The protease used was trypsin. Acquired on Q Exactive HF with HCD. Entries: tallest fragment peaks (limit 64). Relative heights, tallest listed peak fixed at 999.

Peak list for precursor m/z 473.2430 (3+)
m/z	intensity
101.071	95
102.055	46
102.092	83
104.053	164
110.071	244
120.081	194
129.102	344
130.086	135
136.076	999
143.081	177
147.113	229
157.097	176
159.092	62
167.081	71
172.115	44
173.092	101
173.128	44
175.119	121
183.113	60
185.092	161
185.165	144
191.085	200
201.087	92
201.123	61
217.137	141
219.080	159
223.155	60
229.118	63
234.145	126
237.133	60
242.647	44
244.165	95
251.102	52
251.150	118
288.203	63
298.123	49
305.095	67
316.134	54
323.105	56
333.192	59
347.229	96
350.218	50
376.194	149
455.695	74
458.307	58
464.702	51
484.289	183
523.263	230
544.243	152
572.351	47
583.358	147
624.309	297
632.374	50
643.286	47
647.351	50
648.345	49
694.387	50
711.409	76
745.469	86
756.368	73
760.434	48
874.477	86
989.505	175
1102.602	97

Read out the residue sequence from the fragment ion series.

Precursor m/z = 473.2430, charge = 3+, neutral mass = 1416.707 Da.

Stepping through the y ions from the C-terminus, beginning from water plus a proton (19.018):
y1 147.113: +128.095 = K
y2 234.145: +87.032 = S
y3 347.229: +113.084 = L/I
y4 484.289: +137.060 = H
y5 583.358: +99.069 = V
y6 711.409: +128.051 = Q
y7 874.477: +163.068 = Y
y8 989.505: +115.028 = D
From: last y ion; to: whole peptide (MH+); difference: 428.21 = an unread stretch

b series read N-terminus first; origin at a proton (1.007):
b2 185.092: +184.085 = a gap that fits P + S (order open)
b3 316.134: +131.042 = M
b5 544.243: +228.109 = a gap that fits D + L/I, or E + V, or M + P (order open)

Between the cleavages of b 316.134 and y 989.505, by the precursor mass: 113.08 = L/I

Reading, N- to C-terminus: (184.085 Da)MLDYQVHLSK (unresolved stretches are given as masses). L = Leu or Ile.

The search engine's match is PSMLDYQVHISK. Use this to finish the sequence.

PS accounts for the 184.085 gap (calc. 184.085).
The whole peptide comes to 1416.707 Da, against 1416.707 measured.

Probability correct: 99%
Fragment annotation: 136.076: immonium Y; 129.102: y(1)-H2O; 110.071: immonium H; 147.113: y(1); 191.085: internal SM-CO; 484.289: y(4); 157.097: a(2); 989.505: y(8); 104.053: immonium M; 185.092: b(2); 219.080: internal SM; 544.243: b(5); 583.358: y(5); 130.086: y(1)-NH3; 234.145: y(2); 251.150: internal HI; 347.229: y(3); 101.071: immonium Q; 874.477: y(7); 711.409: y(6); 167.081: b(2)-H2O; 229.118: internal LD; 201.123: internal IS; 237.133: internal VH; 223.155: internal HI-CO; 183.113: internal IS-H2O; 316.134: b(3); 350.218: internal VHI; 694.387: y(6)-NH3; 298.123: b(3)-H2O; 242.647: y(4)++; 173.128: internal IS-CO